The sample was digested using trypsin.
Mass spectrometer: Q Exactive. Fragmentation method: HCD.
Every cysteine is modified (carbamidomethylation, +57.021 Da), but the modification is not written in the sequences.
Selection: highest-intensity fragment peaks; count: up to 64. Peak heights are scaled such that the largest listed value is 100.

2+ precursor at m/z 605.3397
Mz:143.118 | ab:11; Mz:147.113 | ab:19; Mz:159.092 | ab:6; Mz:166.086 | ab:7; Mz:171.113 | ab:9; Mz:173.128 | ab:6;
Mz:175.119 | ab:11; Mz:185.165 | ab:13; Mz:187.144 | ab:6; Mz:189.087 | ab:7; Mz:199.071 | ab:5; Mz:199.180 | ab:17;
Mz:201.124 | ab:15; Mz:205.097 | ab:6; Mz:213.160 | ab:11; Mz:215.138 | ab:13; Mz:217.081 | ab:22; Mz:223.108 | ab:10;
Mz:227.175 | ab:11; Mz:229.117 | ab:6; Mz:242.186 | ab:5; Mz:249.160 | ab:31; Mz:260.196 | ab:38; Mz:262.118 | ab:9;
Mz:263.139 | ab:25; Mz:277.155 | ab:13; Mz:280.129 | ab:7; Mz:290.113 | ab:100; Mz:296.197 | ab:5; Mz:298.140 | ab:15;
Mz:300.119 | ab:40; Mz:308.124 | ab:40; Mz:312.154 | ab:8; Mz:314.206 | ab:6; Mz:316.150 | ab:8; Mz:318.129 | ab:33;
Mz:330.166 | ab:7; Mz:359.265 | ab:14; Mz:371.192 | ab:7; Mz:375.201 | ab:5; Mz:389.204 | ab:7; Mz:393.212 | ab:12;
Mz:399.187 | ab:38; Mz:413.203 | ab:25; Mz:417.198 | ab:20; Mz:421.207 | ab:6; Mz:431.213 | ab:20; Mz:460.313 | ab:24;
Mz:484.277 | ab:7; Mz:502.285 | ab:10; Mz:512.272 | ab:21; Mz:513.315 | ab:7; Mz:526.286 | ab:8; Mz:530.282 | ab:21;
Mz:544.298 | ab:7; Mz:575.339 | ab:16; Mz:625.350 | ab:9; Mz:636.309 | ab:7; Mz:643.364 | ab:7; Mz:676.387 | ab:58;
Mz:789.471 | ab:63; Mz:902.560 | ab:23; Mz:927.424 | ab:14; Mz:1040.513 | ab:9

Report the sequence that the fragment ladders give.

The 2+ precursor at m/z 605.3397 corresponds to a neutral mass of 1208.665 Da.

y series, C-terminal residue first, counted from water plus a proton (19.018):
y1 147.113: +128.095 = K
y2 260.196: +113.083 = L/I
y3 359.265: +99.069 = V
y4 460.313: +101.048 = T
y5 575.339: +115.026 = D
y6 676.387: +101.048 = T
y7 789.471: +113.084 = L/I
y8 902.560: +113.089 = L/I
MH+ exceeds the last y ion by 307.11, corresponding to a gap that could be C(+57.02) + F

b ions, from the N-terminus, starting at a proton (1.007):
b 308.124: +307.117 = a gap that could be C(+57.02) + F
b 421.207: +113.083 = L/I

Reading, N- to C-terminus: (307.117 Da)LLTDTVLK (unresolved stretches are given as masses). L is written for L/I.

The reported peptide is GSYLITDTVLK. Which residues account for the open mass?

- GSY: calculated 307.117, observed 307.117
Peptide mass: 1208.665 Da (calculated).

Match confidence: 99%
Fragment ions:
b3-H2O+: 290.113
y7+: 789.471
y6+: 676.387
b3+: 308.124
internal TDT-H2O: 300.119
y2+: 260.196
internal TDT: 318.129
y4+: 460.313
y8+: 902.560
internal ITDT: 431.213
internal TDTV: 417.198
y1+: 147.113
y5+: 575.339
internal DTV-H2O: 298.140
y3+: 359.265
a4+: 393.212
internal DTV: 316.150
internal ITD-H2O: 312.154
internal ITD: 330.166
a3+: 280.129
internal TVL: 314.206
b4+: 421.207
y2-H2O+: 242.186
internal TVL-H2O: 296.197